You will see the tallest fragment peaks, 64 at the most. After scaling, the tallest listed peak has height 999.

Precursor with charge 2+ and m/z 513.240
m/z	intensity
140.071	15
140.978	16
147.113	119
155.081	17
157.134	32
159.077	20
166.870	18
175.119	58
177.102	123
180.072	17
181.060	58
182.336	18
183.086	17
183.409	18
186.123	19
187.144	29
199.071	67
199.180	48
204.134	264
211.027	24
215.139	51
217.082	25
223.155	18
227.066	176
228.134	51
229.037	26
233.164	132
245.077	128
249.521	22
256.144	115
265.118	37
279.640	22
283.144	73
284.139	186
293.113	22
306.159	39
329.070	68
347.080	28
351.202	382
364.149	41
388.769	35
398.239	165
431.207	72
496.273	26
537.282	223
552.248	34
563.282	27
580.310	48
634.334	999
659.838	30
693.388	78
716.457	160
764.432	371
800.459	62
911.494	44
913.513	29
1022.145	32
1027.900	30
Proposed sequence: EDFPWFGK (99%)
Elemental formula: C51H64N10O13; Monoisotopic mass: 1024.4654 Da; Share of listed intensity explained: 54%; Cleavages seen: 6 of 7; From protein: ATP-dependent DNA helicase Q1 (Recql, Q9Z129); Location: 71-78; Species: Mus musculus; Order not shown by the fragments: E1-D2
Annotation:
y1	147.113
y2	204.134
y3	351.202
y4	537.282
y5	634.334
b2	245.077
y2-H2O	186.123
b2-H2O	227.066
a2	217.082
a3	364.149
int. PW-CO	256.144
int. PW	284.139
int. FPW	431.207

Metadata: Sample species: Mus musculus. The sample: material: RNA pull-down eluate from differentiated neuronal cell lysate; extract: desthiobiotinylated RNA affinity purification. Protein digestion was performed with trypsin. Note that the instrument was Q Exactive HF. Where isotope peaks gave a fragment's charge, it was converted to its singly charged m/z.